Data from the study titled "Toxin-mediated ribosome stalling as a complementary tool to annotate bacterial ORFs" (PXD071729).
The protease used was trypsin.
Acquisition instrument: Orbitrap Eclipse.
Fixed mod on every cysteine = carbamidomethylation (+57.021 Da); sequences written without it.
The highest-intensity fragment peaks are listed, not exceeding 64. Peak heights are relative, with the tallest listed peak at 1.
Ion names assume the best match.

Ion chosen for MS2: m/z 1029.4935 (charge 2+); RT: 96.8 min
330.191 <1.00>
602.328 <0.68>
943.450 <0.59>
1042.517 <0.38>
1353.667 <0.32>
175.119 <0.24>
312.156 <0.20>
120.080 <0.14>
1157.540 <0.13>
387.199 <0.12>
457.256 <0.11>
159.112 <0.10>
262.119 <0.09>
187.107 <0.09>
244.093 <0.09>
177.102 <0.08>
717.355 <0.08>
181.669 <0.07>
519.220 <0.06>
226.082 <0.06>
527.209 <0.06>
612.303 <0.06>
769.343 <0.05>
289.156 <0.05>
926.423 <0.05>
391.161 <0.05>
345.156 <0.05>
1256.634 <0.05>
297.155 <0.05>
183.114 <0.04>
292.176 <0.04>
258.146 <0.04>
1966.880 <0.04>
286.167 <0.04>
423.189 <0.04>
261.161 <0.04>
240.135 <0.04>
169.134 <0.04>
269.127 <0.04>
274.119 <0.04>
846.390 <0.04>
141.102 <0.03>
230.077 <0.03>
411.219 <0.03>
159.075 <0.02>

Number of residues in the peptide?
20 residues long.

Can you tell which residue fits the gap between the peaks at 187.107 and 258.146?
Difference 71.039, in line with alanine (A) (residue mass 71.037).

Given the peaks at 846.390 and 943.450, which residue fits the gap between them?
The interval measures 97.060 and matches proline (P), residue mass 97.053.

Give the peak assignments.
175.12 (y1) | 602.33 (y6) | 717.36 (y7) | 846.39 (y8) | 943.45 (y9) | 1042.52 (y10) | 1157.54 (y11) | 1256.63 (y12) | 1353.67 (y13) | 187.11 (b2) | 258.15 (b3) | 926.42 (y9-NH3) | 240.14 (b3-H2O) | 297.16 (b4-H2O) | 159.11 (a2) | 226.08 (internal NE-H2O) | 230.08 (internal DGG) | 244.09 (internal NE) | 262.12 (internal FN) | 312.16 (internal PVD) | 391.16 (internal FNE) | 527.21 (internal PEDGGA) | 120.08 (Imm-F)

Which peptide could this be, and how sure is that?
SVAGFNEPVDVPEDGGALER
Reliability: very strong, 99%